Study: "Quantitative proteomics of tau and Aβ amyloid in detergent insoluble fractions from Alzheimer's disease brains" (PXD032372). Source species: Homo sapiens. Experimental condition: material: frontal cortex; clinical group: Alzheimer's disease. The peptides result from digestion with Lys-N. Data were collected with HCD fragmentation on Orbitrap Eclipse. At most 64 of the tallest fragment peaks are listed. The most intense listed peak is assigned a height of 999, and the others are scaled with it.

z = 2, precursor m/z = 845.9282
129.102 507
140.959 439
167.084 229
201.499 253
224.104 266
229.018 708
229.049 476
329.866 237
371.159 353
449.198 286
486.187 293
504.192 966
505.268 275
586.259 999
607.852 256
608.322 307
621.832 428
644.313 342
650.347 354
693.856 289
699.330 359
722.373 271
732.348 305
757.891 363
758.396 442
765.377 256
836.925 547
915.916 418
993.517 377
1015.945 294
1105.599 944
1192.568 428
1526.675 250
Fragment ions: 449.198 y6, 586.259 y7 +H, 699.330 y8 +I, 1192.568 y12, 732.348 y15++ +AEA, 765.377 b7, 1105.599 b10 +NII, 621.832 b11++ +H, 650.347 b12++ +G, 693.856 b13++ +S, 722.373 b14++ +G, 757.891 b15++ +A, 836.925 prec-H2O++, 758.396 b15++ 13C
Suggested sequence: KVAEAHENIIHGSGATG
Probability correct: 0.99
Modifications: none
Bond coverage: 10 of 16
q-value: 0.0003
Protein match: Quinone oxidoreductase (CRYZ, Q08257)
Taxon: Homo sapiens